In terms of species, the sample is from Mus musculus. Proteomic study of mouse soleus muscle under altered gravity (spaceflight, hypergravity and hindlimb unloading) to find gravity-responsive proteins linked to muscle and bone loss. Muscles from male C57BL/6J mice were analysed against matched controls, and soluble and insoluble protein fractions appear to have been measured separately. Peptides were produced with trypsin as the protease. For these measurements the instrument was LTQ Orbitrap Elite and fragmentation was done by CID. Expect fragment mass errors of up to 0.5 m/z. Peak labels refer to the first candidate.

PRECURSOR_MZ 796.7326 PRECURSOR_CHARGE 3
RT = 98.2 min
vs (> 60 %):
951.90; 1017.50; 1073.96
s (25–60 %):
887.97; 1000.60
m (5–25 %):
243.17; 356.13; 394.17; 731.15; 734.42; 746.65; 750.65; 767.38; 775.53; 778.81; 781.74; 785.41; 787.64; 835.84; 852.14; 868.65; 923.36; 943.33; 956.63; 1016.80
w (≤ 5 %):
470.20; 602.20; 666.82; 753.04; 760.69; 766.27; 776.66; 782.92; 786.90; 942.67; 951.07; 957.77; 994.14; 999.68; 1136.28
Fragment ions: 775.53 is y6 | 602.20 is y10++ | 731.15 is y12++ | 787.64 is y13++ | 852.14 is y14++ | 951.90 is y16++ | 1016.80 is y17++ | 1073.96 is y18++ | 243.17 is b2 | 356.13 is b3 | 942.67 is y16-H2O++ | 943.33 is y16-NH3++ | 470.20 is b4-NH3
Ranking:
1. [+57.0215]-ANLMQAEIEELRASLEQTER [very low]
Neutral mass: 2387.176 Da